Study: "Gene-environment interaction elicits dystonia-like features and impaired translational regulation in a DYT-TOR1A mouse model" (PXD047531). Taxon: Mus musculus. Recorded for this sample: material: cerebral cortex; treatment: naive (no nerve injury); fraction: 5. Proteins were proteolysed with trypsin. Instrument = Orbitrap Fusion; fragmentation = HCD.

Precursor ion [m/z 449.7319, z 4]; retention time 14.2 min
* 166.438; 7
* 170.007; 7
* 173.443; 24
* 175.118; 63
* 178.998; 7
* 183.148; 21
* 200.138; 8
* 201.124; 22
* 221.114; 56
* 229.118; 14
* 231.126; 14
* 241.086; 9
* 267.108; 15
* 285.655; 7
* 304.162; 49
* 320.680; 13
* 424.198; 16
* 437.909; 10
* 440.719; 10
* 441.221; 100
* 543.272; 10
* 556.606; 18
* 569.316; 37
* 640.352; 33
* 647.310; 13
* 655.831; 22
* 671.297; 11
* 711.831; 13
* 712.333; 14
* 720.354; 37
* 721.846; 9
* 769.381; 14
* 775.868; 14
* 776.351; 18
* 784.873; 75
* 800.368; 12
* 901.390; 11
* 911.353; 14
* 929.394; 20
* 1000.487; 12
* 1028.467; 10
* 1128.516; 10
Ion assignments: y1 +R (175.118), y2 +E (304.162), y3 +H (441.221), y3^2+ (221.114), y4 +K (569.316), y5 +A (640.352), y5^2+ (320.680), y10^2+ (655.831), y11^2+ +E (720.354), y12^2+ +E (784.873), y13^3+ +V (556.606), y3-NH3 (424.198), y7-NH3^2+ (440.719), y10-NH3^2+ (647.310), y11-NH3^2+ (711.831), y12-H2O^2+ (775.868), y12-NH3^2+ (776.351), int(AK) (200.138), int(VE-CO) (201.124), int(VE) (229.118), int(HE) (267.108), y11-NH3^2+ M+1 (712.333)
Top hit: KVEEQREQEAKHER
Match confidence: secure, 99%
Modifications: none
Theoretical neutral mass: 1794.8973 Da
Mass error: +0.7 ppm
Bonds covered: 9 of 13
Protein match: Actin-binding protein WASF1 (Wasf1, Q8R5H6)
Protein positions: 513-526
Species: Mus musculus
Neutral mass: 1794.898 Da